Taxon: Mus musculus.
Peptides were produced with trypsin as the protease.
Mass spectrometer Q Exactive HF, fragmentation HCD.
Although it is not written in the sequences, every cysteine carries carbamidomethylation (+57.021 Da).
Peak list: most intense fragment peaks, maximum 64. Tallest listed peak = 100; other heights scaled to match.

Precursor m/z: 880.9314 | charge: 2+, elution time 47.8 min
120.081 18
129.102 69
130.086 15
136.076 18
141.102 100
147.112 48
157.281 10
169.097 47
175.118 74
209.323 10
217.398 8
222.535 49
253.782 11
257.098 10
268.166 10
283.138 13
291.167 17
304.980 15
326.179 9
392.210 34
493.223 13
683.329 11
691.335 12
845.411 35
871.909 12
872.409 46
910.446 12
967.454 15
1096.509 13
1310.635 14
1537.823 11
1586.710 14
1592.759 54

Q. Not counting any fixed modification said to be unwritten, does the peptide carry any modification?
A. No, none to report.

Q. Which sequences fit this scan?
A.
- APPNATLEHFYQTSGK [secure, 99%]

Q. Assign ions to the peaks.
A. 120.081: immonium F, 129.102: y1-H2O, 130.086: y1-NH3, 136.076: immonium Y, 141.102: a2, 147.112: y1, 169.097: b2, 283.138: internal PNA, 291.167: y3, 392.210: y4, 683.329: y6, 691.335: y12^2, 845.411: y15^2, 871.909: p-H2O^2, 872.409: p-NH3^2, 967.454: y8, 1096.509: y9, 1310.635: y11, 1592.759: y14

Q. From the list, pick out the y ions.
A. y1, y3, y4, y6, y8, y9, y11, y12, y14 and y15.